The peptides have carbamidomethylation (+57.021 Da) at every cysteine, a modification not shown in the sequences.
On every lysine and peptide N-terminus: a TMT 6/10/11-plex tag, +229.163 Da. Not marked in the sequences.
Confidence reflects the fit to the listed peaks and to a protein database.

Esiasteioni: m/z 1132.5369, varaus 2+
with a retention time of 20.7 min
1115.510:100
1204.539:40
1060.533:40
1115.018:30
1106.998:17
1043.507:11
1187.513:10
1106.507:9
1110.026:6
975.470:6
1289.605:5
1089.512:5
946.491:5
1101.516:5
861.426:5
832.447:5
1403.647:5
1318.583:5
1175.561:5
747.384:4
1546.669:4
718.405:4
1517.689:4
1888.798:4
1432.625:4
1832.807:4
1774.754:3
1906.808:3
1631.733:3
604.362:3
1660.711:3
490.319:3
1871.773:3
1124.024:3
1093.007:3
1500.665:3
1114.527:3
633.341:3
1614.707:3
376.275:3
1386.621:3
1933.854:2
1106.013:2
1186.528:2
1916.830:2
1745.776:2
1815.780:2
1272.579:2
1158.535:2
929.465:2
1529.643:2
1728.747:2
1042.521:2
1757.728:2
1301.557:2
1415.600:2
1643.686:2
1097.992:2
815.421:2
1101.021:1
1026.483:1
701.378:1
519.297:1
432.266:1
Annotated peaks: y1 = 376.275, b2 = 432.266, y2 = 490.319, b3 = 519.297, y3 = 604.362, b4 = 633.341, y4-NH3 = 701.378, y4 = 718.405, b5 = 747.384, y5-NH3 = 815.421, y5 = 832.447, b6 = 861.426, y6-NH3 = 929.465, y6 = 946.491, b7 = 975.470, y7-NH3 = 1043.507, y7 = 1060.533, b8 = 1089.512, precursor-NH3++ = 1124.024, y8-NH3 = 1158.535, y8 = 1175.561, b9-H2O = 1186.528, b9-NH3 = 1187.513, b9 = 1204.539, y9-NH3 = 1272.579, y9 = 1289.605, b10-NH3 = 1301.557, b10 = 1318.583, y10-NH3 = 1386.621, y10 = 1403.647, b11-NH3 = 1415.600, b11 = 1432.625, y11-NH3 = 1500.665, y11 = 1517.689, b12-NH3 = 1529.643, b12 = 1546.669, y12-NH3 = 1614.707, y12 = 1631.733, b13-NH3 = 1643.686, b13 = 1660.711, y13-NH3 = 1728.747, y13 = 1745.776, b14-NH3 = 1757.728, b14 = 1774.754, y14-NH3 = 1815.780, y14 = 1832.807, b15-NH3 = 1871.773, b15 = 1888.798, y15-NH3 = 1916.830, y15 = 1933.854
Assignment: TTSNNNNNDNNNNNNK
Posterior probability: 99%
Mods: only the fixed ones; Chemical formula: C81[13C]8H144N30[15N]2O37; Mass error: +0.6 ppm; Share of listed intensity explained: 57%; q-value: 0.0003; From protein: Helicase SKI2W, putative (PF3D7_0909900, Q8I353); Position in protein: 987-1002; Residues the ladder does not order: none

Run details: Taxonomy: Plasmodium falciparum 3D7. Conditions of this sample: strain: 3D7 DiCre PP7-HA:loxP; material: schizonts (saponin-lysed parasite pellet); medium: RPMI 1640 with Albumax II in human erythrocytes; extract: SMOAC phosphopeptide enrichment, basic reversed-phase fractionation; tmt channels: vehicle (DMSO) vs rapamycin-induced PP7 disruption, 5 each; fraction: fraction 4. Proteolytic enzyme: trypsin. Which instrument and fragmentation? Orbitrap Eclipse and CID.